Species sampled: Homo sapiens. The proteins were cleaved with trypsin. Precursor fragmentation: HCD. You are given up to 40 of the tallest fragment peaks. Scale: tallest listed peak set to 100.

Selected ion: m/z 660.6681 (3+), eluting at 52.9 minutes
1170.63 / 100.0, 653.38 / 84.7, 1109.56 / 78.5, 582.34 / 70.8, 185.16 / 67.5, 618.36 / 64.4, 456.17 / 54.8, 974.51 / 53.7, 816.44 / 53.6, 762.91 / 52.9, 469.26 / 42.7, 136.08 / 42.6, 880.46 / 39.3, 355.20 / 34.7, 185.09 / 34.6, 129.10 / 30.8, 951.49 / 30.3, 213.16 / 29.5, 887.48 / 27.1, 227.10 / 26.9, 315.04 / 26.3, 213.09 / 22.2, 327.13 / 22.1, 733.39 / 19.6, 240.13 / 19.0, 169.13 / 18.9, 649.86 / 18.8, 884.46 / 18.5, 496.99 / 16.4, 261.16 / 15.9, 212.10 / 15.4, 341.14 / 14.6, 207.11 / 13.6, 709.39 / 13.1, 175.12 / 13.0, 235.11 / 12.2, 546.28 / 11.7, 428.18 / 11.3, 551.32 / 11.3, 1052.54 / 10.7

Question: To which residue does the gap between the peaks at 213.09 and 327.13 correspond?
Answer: The difference is 114.04, which corresponds to asparagine (N), residue mass 114.04.

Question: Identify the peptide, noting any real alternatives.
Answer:
1. DPNEPQ[+0.9840]KPVSAYALFFR 0.99

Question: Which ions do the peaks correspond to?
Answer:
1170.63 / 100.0 y10, 653.38 / 84.7 y5, 1109.56 / 78.5 ?, 582.34 / 70.8 y4, 185.16 / 67.5 ?, 618.36 / 64.4 ?, 456.17 / 54.8 b4, 974.51 / 53.7 y8, 816.44 / 53.6 y6, 762.91 / 52.9 y13 2+, 469.26 / 42.7 y3, 136.08 / 42.6 Y immonium, 880.46 / 39.3 ?, 355.20 / 34.7 int. PQ[+0.9840]K, 185.09 / 34.6 a2, 129.10 / 30.8 ?, 951.49 / 30.3 ?, 213.16 / 29.5 ?, 887.48 / 27.1 y7, 227.10 / 26.9 int. EP, 315.04 / 26.3 ?, 213.09 / 22.2 b2, 327.13 / 22.1 b3, 733.39 / 19.6 ?, 240.13 / 19.0 ?, 169.13 / 18.9 ?, 649.86 / 18.8 y11 2+, 884.46 / 18.5 y15 2+, 496.99 / 16.4 ?, 261.16 / 15.9 ?, 212.10 / 15.4 int. PN, 341.14 / 14.6 int. PNE, 207.11 / 13.6 int. AY-CO, 709.39 / 13.1 ?, 175.12 / 13.0 y1, 235.11 / 12.2 int. AY, 546.28 / 11.7 ?, 428.18 / 11.3 a4, 551.32 / 11.3 int. PQ[+0.9840]KPV, 1052.54 / 10.7 ?

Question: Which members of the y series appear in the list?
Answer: y1, y3, y4, y5, y6, y7, y8, y10, y11, y13 and y15.

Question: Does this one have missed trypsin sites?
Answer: The peptide contains none.

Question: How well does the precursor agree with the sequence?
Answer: Theoretical m/z 660.6669; mass error +1.8 ppm.

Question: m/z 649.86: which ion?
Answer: m/z 649.86 represents y11 2+, namely the last 11 residues (KPVSAYALFFR), charge 2+.